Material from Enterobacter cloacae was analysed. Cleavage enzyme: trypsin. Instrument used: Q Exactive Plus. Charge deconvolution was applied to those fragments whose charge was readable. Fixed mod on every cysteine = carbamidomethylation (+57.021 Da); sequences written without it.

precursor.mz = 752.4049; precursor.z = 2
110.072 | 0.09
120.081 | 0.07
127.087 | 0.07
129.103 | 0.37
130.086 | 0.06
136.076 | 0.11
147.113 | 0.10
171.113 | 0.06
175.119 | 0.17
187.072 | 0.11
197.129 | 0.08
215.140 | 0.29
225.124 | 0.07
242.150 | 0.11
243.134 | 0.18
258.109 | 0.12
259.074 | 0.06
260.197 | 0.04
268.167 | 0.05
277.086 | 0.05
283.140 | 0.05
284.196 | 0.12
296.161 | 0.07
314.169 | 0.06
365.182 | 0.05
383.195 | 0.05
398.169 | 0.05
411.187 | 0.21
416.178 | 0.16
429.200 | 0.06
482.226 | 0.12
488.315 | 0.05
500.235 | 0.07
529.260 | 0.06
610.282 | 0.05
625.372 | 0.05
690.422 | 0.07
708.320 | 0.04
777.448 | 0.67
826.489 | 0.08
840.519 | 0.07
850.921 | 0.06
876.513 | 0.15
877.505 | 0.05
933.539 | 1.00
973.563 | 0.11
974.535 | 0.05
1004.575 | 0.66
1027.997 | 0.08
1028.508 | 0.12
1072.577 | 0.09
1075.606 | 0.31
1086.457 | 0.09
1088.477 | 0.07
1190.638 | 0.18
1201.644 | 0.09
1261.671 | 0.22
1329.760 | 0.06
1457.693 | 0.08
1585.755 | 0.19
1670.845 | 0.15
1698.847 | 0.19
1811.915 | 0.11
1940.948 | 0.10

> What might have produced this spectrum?
ELADAAGVSTTTVLR, firm, 99%

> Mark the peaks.
933.539: y9, 777.448: y7, 1004.575: y10, 1075.606: y11, 215.140: a2, 1261.671: y13, 411.187: b4-18, 243.134: b2, 1190.638: y12, 175.119: y1, 876.513: y8, 482.226: b5-18, 258.109: int ADA, 187.072: int AD, 690.422: y6, 225.124: b2-18, 296.161: b3-18, 500.235: b5, 314.169: b3, 429.200: b4, 610.282: b7-18, 488.315: y4

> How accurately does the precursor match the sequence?
By calculation the m/z is 752.4043, which means an error of +0.8 ppm.

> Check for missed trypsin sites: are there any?
It has none.

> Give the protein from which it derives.
MurR/RpiR family transcriptional regulator (HWQ14_09240, A0A7H8UKP3), residues 35 to 49.

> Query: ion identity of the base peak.
m/z: 933.539 | Ion: y9 | Description: the last 9 residues (GVSTTTVLR), charge 1+